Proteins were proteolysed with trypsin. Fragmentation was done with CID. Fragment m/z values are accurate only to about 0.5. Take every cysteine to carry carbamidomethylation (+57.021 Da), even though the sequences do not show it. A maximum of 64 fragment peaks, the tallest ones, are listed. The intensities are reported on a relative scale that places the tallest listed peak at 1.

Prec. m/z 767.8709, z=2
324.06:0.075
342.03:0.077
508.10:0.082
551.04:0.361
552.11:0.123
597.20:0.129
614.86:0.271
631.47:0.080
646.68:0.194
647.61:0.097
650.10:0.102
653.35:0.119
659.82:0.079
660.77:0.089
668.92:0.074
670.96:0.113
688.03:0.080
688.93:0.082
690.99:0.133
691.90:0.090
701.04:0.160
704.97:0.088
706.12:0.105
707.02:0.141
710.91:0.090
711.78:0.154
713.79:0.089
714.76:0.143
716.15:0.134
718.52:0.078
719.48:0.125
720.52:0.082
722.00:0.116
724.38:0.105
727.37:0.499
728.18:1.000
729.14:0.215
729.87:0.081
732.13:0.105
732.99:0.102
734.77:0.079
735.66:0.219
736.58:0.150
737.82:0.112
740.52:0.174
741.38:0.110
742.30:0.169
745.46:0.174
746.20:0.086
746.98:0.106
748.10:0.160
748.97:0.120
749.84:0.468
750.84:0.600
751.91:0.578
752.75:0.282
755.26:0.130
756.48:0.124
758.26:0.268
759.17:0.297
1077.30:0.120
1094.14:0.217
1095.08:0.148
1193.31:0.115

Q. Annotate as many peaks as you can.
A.
| m/z | ion |
|---|---|
| 551.04 | y4 |
| 342.03 | b3 +EIV |
| 324.06 | b3-H2O |
| 653.35 | b6-H2O |
| 759.17 | precursor-H2O^2 |
| 552.11 | y4 iso1 |

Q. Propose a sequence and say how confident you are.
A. EIVVDDVDVEQM[+15.9949]K (99%)